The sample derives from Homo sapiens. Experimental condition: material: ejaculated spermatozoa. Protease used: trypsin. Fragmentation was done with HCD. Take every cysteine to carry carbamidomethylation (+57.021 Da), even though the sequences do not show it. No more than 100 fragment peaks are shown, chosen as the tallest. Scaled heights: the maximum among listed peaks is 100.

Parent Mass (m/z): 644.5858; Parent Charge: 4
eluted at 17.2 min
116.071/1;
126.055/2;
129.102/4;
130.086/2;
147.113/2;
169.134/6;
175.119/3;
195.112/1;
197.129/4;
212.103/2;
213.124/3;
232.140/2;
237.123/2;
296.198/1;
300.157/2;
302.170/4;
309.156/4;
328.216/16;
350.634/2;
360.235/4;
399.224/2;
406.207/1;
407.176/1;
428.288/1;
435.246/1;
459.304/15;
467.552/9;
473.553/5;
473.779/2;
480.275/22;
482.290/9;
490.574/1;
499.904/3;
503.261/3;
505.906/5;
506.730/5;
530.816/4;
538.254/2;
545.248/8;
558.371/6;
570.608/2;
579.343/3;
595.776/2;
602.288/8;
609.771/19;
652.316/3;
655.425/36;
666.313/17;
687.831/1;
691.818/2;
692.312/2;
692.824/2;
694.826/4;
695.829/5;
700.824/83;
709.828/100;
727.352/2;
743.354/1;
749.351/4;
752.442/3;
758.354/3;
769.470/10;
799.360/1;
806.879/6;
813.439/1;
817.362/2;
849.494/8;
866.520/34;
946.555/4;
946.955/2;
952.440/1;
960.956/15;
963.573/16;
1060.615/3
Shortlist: {"AGTRTDSREDEISPPPPNPVVKGR": 0.99}
Formula: C108H179N35O38
Calculated mass: 2574.3150 Da
Share of listed intensity explained: 82%
Backbone bonds with an ion: 15 of 23
Organism: Homo sapiens
Interpreted peaks: 709.828 = b_13++; 700.824 = b_13-H2O++; 655.425 = y_6; 866.520 = y_8; 609.771 = b_11++; 666.313 = b_12++; 963.573 = y_9; 328.216 = y_6++; 459.304 = y_4; 960.956 = b_18++; 769.470 = y_7; 482.290 = y_9++; 545.248 = b_10++; 602.288 = b_6; 849.494 = y_8-NH3; 169.134 = internal-PV-CO; 806.879 = b_15++; 558.371 = y_5; 473.553 = b_13+++; 505.906 = b_14+++; 309.156 = internal-PPN; 360.235 = y_3; 749.351 = b_14-H2O++; 197.129 = internal-PV; 946.555 = y_9-NH3; 530.816 = y_10++; 175.119 = y_1; 579.343 = y_11++; 503.261 = internal-PPPPN; 758.354 = b_14++; 752.442 = y_7-NH3; 232.140 = y_2; 473.779 = y_9-NH3++; 212.103 = b_3-H2O; 538.254 = b_15+++; 570.608 = b_16+++; 406.207 = internal-PPPN; 195.112 = internal-PP; 952.440 = b_18-NH3++; 296.198 = internal-PVV